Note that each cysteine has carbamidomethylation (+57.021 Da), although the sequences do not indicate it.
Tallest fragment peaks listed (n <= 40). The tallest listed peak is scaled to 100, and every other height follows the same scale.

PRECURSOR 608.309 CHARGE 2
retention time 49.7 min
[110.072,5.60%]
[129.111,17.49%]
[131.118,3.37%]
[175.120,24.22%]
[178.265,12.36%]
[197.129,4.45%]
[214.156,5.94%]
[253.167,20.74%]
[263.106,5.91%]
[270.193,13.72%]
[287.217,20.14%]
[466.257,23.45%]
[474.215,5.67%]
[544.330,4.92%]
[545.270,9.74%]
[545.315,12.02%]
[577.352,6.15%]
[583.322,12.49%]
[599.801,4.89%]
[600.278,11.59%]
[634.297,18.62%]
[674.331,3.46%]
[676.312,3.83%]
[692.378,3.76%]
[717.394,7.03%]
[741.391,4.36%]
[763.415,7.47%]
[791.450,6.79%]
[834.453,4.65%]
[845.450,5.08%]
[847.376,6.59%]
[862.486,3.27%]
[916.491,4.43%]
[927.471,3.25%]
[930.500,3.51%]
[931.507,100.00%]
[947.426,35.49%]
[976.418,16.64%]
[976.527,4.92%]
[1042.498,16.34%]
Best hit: GGNAAQALTGAER (0.90)
Molecular formula: C48H82N18O19 | Calculated mass: 1214.6004 Da
Labelled peaks:
[110.072,5.60%] ?
[129.111,17.49%] ?
[131.118,3.37%] ?
[175.120,24.22%] y1
[178.265,12.36%] ?
[197.129,4.45%] ?
[214.156,5.94%] ?
[253.167,20.74%] ?
[263.106,5.91%] ?
[270.193,13.72%] ?
[287.217,20.14%] ?
[466.257,23.45%] ?
[474.215,5.67%] ?
[544.330,4.92%] ?
[545.270,9.74%] ?
[545.315,12.02%] ?
[577.352,6.15%] ?
[583.322,12.49%] ?
[599.801,4.89%] prec-NH3²⁺
[600.278,11.59%] ?
[634.297,18.62%] ?
[674.331,3.46%] ?
[676.312,3.83%] ?
[692.378,3.76%] ?
[717.394,7.03%] y7
[741.391,4.36%] ?
[763.415,7.47%] ?
[791.450,6.79%] ?
[834.453,4.65%] ?
[845.450,5.08%] y8
[847.376,6.59%] ?
[862.486,3.27%] ?
[916.491,4.43%] y9
[927.471,3.25%] ?
[930.500,3.51%] ?
[931.507,100.00%] ?
[947.426,35.49%] ?
[976.418,16.64%] ?
[976.527,4.92%] ?
[1042.498,16.34%] ?
Probable co-eluting peptide: LRPTDSAWDR, charge 2, m/z 608.81; its peaks: 270.193 (b2) | 583.322 (b5) | 634.297 (y5) | 741.391 (b7) | 927.471 (b8) | 947.426 (y8) | 1042.498 (b9)

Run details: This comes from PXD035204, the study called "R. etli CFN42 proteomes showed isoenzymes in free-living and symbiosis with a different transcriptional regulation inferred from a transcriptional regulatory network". Source organism: Rhizobium etli CFN 42. Recorded for this sample: strain: CFN42; material: bacteroids from root nodules; setting: symbiosis with Phaseolus vulgaris; time: 18 days post-inoculation. Digested with trypsin. For these measurements the instrument was LTQ and fragmentation was done by HCD.